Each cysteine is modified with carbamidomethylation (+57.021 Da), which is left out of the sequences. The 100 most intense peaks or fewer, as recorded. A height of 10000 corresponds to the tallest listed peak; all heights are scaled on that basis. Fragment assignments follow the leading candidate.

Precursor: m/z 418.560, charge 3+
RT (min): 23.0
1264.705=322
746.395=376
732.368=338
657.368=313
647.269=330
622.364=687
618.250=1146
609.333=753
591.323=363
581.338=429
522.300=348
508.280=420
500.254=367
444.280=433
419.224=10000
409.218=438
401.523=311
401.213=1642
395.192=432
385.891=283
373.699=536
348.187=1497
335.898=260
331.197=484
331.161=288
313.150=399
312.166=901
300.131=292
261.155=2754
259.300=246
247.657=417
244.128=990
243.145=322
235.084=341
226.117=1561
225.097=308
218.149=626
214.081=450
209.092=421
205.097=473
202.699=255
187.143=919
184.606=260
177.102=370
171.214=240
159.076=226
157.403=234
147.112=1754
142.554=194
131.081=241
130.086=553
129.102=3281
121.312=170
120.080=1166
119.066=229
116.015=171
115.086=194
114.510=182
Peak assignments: y(1) +K 147.112, y(3) +M[+15.9949]T 395.192, y(4) +I 508.280, y(6) +SH 732.368, b(2) +[+26.0157]-RE 312.166, b(3) +P 409.218, b(4) +I 522.300, b(5) +S 609.333, b(6) +H 746.395, b(6) 2+ 373.699, y(1)-H2O 129.102, y(1)-NH3 130.086, y(3)-CH4SO 331.197, y(4)-CH4SO 444.280, b(5)-H2O 591.323, a(5) 581.338
Proposed sequence: [+26.0157]-REPISHIM[+15.9949]TK
Match confidence: 70%

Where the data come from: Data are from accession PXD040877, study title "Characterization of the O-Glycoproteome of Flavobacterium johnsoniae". The biological source of the sample is Flavobacterium johnsoniae UW101. Recorded for this sample: strain: UW101; extract: SDS-PAGE gel bands, trypsin digest. Cleavage enzyme: trypsin. For these measurements the instrument was Orbitrap Fusion Lumos.